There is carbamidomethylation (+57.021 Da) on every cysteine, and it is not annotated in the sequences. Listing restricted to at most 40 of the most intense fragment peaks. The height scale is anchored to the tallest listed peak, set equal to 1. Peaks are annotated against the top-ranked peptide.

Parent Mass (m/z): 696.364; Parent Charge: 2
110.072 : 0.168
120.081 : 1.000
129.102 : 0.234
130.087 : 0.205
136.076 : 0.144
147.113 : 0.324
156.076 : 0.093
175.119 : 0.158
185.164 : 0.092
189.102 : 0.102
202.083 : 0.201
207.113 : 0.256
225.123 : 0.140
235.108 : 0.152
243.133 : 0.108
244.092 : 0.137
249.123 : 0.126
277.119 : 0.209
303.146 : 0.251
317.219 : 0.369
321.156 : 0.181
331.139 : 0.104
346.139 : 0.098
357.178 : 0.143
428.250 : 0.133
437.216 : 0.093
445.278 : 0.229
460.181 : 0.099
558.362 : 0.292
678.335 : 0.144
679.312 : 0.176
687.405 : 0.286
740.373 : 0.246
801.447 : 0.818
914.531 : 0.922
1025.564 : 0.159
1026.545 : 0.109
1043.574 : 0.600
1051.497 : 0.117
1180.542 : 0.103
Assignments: imm. F = 120.081, y1-18 = 129.102, y1-17 = 130.087, y1 = 147.113, b3 = 202.083, int. SF-28 = 207.113, int. SF = 235.108, int. Q[+0.9840]L = 243.133, int. NE = 244.092, int. FQ[+0.9840]-28 = 249.123, int. FQ[+0.9840] = 277.119, y3 = 317.219, b4-18 = 331.139, int. Q[+0.9840]LN = 357.178, y4-17 = 428.250, y4 = 445.278, b5-18 = 460.181, y5 = 558.362, y6 = 687.405, y7 = 801.447, y8 = 914.531, y9-18 = 1025.564, y9-17 = 1026.545, y9 = 1043.574
Best match: GGSFQ[+0.9840]LNELQGLK (almost certain, 99%)
Formula: C61H98N16O21 | Theoretical neutral mass: 1390.7092 Da | Share of listed intensity explained: 76% | Backbone bonds with an ion: 9 of 12 | Organism: Homo sapiens | Order not fixed by the main ion series: G1-S3, G11-L12

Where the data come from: The sample analysed here came from Homo sapiens. The sample: material: stimulated saliva; extract: LysC and trypsin digest; method: nano-LC C18 reversed phase, Q Exactive HF, top12 DDA HCD. Proteolysis was carried out with trypsin. The peptide ions were fragmented by HCD.